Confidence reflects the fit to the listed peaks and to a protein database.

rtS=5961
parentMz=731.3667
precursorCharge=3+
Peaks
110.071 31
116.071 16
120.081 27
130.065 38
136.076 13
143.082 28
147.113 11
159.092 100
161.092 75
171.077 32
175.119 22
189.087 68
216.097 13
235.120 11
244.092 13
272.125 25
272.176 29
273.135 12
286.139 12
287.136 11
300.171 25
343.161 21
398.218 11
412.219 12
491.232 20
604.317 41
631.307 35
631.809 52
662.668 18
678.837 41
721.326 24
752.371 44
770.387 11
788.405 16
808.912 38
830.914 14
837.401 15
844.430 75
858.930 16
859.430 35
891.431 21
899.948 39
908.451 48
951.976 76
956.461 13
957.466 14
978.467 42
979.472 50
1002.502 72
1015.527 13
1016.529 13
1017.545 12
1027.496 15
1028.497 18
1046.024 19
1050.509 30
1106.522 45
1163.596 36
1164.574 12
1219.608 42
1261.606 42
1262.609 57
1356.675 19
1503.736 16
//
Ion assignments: y1+ 175.119; y5+ 721.326; y7+ 891.431; y8+ 978.467; y9+ 1106.522; y10+ 1219.608; y11+ 1356.675; y11++ 678.837; y12+ 1503.736; y12++ 752.371; y13++ 808.912; y14++ 844.430; y16++ 951.976; y17++ 1002.502; y18++ 1046.024; b2+ 189.087; y15-NH3++ 899.948; b2-H2O+ 171.077; b3-H2O+ 272.125; a2+ 161.092; int SQ 216.097; int SQA 287.136; int IFH 398.218; imm. H 110.071; imm. F 120.081
Leading candidate: TSTSQAIFHLQSGIC[Methylthio]HLFR
Estimated confidence: 0.99
Chemical formula: C96H150N28O27S2
Calculated mass: 2191.0667 Da
Error: +5.3 ppm
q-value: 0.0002
Taxon: Rattus norvegicus
Likely also present: WLLAAAGVEFEEK (2+), giving y1+ 147.113; b2+ 300.171; y7+ 837.401; y9+ 979.472; y10+ 1050.509; y11+ 1163.596

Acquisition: Organism of origin: Rattus norvegicus. Conditions of this sample: strain: BXH6 recombinant inbred; material: liver; genotype: wild type. The digest was prepared with trypsin. Peptides were fragmented with HCD and the spectra were recorded on Orbitrap Exploris 480.